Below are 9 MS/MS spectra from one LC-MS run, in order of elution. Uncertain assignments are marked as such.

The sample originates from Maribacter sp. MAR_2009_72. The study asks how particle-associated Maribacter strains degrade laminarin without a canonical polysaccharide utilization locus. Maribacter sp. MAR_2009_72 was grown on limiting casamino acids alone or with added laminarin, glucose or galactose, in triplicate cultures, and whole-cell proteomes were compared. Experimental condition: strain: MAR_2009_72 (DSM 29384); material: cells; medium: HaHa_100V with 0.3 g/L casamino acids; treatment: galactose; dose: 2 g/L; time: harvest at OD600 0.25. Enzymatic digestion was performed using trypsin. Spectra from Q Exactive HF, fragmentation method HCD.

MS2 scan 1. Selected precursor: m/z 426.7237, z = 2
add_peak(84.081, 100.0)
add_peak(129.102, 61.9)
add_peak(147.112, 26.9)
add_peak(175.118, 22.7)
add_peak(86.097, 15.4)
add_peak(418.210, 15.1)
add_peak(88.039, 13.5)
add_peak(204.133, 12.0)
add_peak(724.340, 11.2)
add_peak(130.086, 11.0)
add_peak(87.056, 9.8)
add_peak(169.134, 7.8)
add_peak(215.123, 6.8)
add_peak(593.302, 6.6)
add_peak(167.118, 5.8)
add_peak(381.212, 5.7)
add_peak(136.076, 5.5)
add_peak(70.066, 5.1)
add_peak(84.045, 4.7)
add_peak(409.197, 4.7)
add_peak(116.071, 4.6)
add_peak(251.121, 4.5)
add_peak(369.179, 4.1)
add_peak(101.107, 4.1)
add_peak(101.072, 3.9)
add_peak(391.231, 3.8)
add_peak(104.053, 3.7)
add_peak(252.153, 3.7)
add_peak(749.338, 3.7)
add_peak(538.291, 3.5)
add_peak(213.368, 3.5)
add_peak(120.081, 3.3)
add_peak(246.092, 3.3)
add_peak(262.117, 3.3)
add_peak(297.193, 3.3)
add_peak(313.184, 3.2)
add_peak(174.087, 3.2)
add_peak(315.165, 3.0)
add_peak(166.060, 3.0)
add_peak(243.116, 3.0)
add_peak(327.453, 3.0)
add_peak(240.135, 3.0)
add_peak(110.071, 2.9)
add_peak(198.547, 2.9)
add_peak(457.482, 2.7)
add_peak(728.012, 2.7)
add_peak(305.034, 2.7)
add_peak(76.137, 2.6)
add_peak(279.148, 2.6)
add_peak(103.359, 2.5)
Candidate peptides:
1. KMNFQGK (confidence 85%)
Molecular formula: C37H61N11O10S; Theoretical neutral mass: 851.4324 Da; Explained intensity: 63%
Peak annotations:
84.045 Imm-Q-NH3
84.081 Imm-K-NH3
87.056 Imm-N
101.072 Imm-Q
101.107 a1
104.053 Imm-M
120.081 Imm-F
129.102 y1-H2O
130.086 y1-NH3
147.112 y1
204.133 y2
240.135 y4 2+
243.116 b2-NH3
315.165 y3-NH3
418.210 p-NH3 2+
593.302 y5
724.340 y6

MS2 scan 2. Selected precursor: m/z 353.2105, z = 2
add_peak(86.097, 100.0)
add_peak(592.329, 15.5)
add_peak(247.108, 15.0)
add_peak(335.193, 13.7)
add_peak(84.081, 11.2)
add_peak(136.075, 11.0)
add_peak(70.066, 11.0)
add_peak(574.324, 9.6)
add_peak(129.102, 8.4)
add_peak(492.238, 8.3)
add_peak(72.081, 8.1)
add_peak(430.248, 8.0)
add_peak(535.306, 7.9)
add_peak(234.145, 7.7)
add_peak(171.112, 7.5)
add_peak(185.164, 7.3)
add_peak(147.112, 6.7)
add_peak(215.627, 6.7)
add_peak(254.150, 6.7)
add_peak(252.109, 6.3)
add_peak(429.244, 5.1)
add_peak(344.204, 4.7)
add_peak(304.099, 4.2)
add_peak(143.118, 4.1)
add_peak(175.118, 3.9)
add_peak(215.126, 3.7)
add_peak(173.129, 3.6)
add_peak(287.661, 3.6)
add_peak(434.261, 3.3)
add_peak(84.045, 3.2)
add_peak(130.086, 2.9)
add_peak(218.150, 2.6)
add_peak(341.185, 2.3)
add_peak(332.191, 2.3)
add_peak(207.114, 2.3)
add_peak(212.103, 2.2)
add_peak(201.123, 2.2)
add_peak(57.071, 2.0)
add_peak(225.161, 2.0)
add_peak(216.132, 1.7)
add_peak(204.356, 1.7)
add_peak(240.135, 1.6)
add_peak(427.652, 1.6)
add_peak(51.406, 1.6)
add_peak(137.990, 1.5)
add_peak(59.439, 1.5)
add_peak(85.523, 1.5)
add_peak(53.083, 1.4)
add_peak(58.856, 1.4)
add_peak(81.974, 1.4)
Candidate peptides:
1. LGTVTSK (confidence 95%)
Molecular formula: C30H56N8O11; Theoretical neutral mass: 704.4069 Da; Explained intensity: 65%
Peak annotations:
72.081 Imm-V
84.081 Imm-K-NH3
86.097 Imm-L/I
129.102 y1-H2O
130.086 y1-NH3
143.118 a2
147.112 y1
171.112 b2
173.129 int TV-CO
201.123 int TV
216.132 y2-H2O
234.145 y2
254.150 b3-H2O
287.661 y6-H2O 2+
335.193 y3
344.204 p-H2O 2+
434.261 y4
535.306 y5
574.324 y6-H2O
592.329 y6

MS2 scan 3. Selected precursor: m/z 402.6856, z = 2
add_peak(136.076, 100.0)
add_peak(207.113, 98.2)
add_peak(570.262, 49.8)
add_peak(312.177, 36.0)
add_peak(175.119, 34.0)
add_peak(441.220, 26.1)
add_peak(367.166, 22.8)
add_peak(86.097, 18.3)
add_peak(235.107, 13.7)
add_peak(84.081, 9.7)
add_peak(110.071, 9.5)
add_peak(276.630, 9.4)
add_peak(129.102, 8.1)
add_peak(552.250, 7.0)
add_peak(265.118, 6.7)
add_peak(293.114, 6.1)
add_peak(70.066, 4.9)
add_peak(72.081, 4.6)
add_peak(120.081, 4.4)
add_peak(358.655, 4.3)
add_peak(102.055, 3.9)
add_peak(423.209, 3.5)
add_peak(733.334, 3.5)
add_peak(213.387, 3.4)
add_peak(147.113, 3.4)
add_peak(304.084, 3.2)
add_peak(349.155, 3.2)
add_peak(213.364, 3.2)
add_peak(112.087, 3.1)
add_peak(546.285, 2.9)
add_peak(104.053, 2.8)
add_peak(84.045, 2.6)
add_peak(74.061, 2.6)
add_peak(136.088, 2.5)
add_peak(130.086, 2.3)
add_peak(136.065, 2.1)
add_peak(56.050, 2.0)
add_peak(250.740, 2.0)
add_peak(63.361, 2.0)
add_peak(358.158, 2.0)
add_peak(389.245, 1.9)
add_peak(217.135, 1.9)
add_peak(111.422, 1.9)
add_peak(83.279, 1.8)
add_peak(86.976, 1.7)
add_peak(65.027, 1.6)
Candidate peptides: no peptide assigned

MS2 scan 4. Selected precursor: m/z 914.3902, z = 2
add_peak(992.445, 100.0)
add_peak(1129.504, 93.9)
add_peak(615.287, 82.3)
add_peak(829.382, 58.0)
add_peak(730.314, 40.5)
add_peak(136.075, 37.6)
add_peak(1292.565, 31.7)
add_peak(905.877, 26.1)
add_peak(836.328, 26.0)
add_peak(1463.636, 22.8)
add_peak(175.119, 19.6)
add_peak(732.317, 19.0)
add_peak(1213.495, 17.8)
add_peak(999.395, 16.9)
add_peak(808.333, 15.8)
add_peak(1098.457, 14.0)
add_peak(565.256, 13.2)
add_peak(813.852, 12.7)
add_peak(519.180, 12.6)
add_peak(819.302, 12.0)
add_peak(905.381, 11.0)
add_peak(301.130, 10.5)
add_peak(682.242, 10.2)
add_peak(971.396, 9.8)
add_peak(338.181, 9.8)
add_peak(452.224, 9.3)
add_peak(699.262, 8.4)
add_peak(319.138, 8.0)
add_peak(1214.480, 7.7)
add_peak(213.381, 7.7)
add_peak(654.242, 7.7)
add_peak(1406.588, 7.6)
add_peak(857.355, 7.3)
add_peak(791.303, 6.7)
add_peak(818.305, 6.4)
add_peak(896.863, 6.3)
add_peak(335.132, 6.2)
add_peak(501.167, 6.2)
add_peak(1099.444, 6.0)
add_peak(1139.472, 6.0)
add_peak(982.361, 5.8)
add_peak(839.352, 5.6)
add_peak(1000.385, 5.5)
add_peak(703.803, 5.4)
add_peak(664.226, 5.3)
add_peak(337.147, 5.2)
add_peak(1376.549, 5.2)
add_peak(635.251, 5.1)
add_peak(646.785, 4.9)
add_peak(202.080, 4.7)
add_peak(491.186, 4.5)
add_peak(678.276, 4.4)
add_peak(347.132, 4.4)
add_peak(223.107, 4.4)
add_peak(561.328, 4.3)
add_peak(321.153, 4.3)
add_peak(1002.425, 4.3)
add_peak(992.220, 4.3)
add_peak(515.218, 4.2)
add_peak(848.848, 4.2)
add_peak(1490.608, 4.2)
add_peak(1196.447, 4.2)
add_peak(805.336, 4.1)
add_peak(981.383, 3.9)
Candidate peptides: not identified

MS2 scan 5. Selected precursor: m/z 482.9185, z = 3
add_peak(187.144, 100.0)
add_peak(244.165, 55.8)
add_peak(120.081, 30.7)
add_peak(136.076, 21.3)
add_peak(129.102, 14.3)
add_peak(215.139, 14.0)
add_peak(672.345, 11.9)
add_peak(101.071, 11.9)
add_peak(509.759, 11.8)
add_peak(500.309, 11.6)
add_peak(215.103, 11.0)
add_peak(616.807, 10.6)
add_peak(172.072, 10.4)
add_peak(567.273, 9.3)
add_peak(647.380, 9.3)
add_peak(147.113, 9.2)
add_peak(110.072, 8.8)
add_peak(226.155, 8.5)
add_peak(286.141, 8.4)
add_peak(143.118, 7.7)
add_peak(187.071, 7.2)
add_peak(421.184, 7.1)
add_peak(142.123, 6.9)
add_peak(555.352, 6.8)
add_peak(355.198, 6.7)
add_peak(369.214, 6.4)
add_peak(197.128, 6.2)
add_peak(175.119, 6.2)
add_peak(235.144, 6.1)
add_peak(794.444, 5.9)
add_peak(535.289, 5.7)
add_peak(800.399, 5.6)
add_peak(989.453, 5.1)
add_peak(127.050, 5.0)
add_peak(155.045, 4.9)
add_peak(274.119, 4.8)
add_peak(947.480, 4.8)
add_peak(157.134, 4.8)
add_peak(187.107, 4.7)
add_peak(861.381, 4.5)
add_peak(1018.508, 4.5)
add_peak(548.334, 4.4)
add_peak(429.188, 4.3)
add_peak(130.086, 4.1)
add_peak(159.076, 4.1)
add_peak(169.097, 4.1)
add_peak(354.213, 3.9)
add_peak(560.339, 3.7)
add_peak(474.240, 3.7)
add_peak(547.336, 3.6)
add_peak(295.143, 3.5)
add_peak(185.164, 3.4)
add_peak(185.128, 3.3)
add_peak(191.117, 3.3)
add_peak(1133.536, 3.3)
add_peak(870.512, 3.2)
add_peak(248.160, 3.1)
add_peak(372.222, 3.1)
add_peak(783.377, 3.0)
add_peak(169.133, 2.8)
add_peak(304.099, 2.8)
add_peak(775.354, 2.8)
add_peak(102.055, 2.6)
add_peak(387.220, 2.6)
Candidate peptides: unidentified

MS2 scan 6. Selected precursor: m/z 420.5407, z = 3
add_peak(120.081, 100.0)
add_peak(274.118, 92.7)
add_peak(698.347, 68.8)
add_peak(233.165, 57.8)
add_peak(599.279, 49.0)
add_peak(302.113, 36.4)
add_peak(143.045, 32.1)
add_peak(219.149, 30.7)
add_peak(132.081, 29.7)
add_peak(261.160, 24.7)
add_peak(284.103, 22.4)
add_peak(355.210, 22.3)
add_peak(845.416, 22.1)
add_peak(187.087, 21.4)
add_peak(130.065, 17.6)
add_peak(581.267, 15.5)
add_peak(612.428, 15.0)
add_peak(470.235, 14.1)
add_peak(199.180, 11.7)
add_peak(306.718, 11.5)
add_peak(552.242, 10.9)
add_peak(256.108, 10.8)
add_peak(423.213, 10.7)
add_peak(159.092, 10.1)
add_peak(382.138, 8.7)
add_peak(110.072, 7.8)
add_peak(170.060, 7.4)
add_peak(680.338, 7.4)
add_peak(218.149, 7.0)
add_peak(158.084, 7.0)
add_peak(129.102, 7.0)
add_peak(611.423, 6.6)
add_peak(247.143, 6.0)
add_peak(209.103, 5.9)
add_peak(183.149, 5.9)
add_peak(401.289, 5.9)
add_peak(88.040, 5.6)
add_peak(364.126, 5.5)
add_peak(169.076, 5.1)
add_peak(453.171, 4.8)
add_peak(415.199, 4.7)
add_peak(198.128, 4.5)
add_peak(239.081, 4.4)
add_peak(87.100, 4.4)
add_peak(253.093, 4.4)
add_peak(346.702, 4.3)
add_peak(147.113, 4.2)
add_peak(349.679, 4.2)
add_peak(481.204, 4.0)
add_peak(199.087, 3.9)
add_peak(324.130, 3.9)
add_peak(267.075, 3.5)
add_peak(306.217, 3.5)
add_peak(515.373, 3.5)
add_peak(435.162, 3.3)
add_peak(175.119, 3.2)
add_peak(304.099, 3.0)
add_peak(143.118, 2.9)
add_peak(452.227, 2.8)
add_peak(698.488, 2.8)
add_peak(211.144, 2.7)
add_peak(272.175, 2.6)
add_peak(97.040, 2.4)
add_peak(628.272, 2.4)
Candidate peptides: no peptide assigned

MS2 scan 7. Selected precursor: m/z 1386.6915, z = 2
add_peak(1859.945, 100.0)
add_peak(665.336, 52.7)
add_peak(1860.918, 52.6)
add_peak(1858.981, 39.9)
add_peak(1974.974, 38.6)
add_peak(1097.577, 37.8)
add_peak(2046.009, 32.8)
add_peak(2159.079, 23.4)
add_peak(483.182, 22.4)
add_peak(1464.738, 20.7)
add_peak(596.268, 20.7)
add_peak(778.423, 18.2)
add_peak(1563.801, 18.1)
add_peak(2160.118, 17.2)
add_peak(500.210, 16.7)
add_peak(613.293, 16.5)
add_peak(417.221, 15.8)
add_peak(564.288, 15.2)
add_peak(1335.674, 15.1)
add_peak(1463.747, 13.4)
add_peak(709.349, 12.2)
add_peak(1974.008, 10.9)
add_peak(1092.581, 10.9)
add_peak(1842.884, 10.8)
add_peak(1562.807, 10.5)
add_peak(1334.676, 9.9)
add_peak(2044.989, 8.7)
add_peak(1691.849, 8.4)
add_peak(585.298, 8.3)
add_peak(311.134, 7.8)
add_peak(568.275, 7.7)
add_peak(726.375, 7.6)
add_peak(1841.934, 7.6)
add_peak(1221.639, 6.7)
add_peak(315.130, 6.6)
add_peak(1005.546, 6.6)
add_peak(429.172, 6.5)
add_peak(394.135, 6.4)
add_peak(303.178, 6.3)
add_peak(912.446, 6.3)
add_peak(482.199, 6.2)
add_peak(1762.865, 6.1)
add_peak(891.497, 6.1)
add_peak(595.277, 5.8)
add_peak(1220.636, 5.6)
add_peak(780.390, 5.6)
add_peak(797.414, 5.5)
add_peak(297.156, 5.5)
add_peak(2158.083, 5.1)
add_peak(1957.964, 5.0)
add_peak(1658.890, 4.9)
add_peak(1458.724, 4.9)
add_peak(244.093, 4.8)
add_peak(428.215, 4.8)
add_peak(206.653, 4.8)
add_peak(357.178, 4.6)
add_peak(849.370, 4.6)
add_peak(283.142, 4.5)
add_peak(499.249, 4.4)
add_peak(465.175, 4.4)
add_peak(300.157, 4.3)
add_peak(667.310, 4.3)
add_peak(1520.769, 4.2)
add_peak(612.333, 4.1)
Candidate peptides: unidentified

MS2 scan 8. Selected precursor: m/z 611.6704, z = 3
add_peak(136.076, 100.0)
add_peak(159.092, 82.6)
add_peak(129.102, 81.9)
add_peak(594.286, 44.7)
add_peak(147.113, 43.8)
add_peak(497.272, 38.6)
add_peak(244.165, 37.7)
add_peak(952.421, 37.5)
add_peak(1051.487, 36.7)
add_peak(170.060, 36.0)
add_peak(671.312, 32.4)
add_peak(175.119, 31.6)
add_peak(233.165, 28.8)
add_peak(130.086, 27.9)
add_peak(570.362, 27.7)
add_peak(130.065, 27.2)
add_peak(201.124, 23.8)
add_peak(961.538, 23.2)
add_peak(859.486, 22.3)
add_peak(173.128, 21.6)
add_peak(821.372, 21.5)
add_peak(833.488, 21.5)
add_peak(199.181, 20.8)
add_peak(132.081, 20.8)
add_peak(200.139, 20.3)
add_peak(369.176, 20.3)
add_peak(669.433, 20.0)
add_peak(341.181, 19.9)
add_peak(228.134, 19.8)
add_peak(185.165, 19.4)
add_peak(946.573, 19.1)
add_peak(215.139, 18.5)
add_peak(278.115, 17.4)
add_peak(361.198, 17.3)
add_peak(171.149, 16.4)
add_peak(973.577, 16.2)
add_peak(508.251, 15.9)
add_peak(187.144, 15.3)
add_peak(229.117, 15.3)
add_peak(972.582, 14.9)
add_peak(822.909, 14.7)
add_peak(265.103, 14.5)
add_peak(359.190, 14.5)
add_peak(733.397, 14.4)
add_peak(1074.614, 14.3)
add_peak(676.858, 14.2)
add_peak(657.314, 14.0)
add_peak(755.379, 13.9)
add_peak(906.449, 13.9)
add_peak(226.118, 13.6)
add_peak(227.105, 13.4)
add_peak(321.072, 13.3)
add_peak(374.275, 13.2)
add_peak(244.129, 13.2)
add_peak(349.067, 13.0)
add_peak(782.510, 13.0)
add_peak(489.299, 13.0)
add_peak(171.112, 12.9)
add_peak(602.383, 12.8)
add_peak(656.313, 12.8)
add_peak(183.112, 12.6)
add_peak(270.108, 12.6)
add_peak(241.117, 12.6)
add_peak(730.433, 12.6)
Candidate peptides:
1. SYGREDIMVIVGGVIPK (confidence 90%)
Molecular formula: C82H137N21O24S; Theoretical neutral mass: 1831.9866 Da; Explained intensity: 30%
Peak annotations:
129.102 y1-H2O
130.086 y1-NH3
136.076 Imm-Y
147.113 y1
244.165 y2
570.362 y6
669.433 y7
782.510 y8
821.372 b7
952.421 b8
1051.487 b9

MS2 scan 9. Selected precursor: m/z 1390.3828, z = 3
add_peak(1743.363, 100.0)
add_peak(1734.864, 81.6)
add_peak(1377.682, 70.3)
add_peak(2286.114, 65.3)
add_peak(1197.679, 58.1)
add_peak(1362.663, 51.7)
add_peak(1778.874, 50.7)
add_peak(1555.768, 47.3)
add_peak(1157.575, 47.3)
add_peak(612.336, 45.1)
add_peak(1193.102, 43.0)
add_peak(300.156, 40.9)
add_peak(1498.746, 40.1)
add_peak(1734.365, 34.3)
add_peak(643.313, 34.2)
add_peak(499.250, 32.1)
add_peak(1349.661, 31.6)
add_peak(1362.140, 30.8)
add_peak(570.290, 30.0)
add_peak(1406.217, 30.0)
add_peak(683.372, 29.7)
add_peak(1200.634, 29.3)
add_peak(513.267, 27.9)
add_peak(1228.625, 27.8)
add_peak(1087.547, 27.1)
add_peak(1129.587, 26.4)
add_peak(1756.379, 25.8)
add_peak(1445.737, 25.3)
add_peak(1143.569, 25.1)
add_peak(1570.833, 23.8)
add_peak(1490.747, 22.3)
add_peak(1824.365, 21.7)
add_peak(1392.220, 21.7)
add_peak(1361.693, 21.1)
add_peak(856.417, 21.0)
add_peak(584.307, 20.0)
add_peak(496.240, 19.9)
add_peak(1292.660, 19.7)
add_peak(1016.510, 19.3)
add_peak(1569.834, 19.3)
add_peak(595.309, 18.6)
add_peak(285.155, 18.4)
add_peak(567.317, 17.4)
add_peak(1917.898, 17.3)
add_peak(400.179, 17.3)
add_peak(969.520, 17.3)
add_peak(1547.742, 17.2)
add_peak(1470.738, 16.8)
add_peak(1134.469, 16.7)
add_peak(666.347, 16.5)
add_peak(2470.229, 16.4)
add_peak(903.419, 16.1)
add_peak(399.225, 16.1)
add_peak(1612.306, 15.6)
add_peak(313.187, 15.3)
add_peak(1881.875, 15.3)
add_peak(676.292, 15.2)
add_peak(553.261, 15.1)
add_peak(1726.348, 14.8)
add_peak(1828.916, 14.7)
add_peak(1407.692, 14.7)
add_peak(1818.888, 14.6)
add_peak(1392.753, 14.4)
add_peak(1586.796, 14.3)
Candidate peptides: no confident match